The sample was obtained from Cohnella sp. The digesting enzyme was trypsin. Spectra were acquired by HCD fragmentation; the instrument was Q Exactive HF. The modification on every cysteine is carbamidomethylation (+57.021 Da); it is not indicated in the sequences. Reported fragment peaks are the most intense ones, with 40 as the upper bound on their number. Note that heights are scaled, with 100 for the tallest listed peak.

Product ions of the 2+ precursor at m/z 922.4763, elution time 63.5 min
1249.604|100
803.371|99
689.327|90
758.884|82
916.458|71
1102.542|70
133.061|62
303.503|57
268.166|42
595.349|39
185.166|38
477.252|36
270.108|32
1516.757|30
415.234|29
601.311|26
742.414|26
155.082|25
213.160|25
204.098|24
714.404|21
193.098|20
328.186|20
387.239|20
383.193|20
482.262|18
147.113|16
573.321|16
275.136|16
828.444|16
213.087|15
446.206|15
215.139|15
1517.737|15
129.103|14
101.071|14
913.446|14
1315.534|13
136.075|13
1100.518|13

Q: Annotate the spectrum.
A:
147.113  y1
477.252  y4
689.327  y6
803.371  y7
916.458  y8
1102.542  y9
1249.604  y10
1516.757  y13
758.884  y13^2
213.160  b2
328.186  b3
482.262  b5
595.349  b6
742.414  b7
129.103  y1-H2O
185.166  a2
155.082  int. PG
213.087  int. DP
268.166  int. PGL
270.108  int. DPG
383.193  int. LDPG
415.234  int. PGLF
601.311  int. PGLFW

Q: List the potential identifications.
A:
#1 VLDPGLFWINPDCGLK (high)

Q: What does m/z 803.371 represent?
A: The signal at m/z 803.371 corresponds to y7, namely the last 7 residues (NPDCGLK), charge 1+.

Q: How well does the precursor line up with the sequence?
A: The calculated m/z equals 922.4742; accordingly, the error equals +2.3 ppm.

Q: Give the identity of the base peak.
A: The peak at m/z 1249.604 is y10: the last 10 residues (FWINPDCGLK), charge 1+.